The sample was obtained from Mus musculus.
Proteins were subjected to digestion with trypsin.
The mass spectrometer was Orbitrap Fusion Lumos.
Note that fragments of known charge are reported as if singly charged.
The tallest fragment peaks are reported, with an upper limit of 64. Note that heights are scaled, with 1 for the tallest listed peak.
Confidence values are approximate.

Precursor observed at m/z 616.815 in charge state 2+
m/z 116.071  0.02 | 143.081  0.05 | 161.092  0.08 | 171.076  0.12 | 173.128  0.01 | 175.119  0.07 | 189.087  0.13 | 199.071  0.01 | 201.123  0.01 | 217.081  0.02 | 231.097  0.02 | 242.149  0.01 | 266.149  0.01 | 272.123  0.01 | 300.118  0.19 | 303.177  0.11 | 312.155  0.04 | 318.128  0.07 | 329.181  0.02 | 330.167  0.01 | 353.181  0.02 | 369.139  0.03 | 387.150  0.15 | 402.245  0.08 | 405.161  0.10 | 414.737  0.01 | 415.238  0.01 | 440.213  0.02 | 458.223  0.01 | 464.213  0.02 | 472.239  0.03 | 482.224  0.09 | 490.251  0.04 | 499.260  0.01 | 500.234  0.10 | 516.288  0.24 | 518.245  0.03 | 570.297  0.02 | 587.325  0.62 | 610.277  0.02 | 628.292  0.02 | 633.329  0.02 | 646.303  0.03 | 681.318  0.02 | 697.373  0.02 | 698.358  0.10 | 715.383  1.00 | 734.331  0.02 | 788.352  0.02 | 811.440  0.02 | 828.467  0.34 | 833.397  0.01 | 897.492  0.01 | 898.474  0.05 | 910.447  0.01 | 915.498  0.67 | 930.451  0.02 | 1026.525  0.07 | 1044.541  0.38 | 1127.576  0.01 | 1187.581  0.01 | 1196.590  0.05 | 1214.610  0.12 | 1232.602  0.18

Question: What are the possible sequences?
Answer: STESLQANVQR (confidence 99%)

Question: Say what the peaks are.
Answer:
* 161.09 = a2
* 171.08 = b2-18
* 173.13 = int(SL-28)
* 175.12 = y1
* 189.09 = b2
* 199.07 = int(ES-18)
* 201.12 = int(SL)
* 217.08 = int(ES)
* 231.10 = int(TE)
* 242.15 = int(LQ)
* 300.12 = b3-18
* 303.18 = y2
* 312.16 = int(ESL-18)
* 318.13 = b3
* 329.18 = int(SLQ)
* 330.17 = int(ESL)
* 387.15 = b4-18
* 402.25 = y3
* 405.16 = b4
* 414.74 = y7^2
* 415.24 = y7^2 iso1
* 458.22 = int(ESLQ)
* 490.25 = a5
* 499.26 = y4-17
* 500.23 = b5-18
* 516.29 = y4
* 518.25 = b5
* 570.30 = y5-17
* 587.33 = y5
* 628.29 = b6-18
* 646.30 = b6
* 698.36 = y6-17
* 715.38 = y6
* 811.44 = y7-17
* 828.47 = y7
* 897.49 = y8-18
* 898.47 = y8-17
* 915.50 = y8
* 930.45 = b9
* 1026.53 = y9-18
* 1044.54 = y9
* 1127.58 = y10-18

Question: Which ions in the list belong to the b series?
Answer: b2, b3, b4, b5, b6 and b9.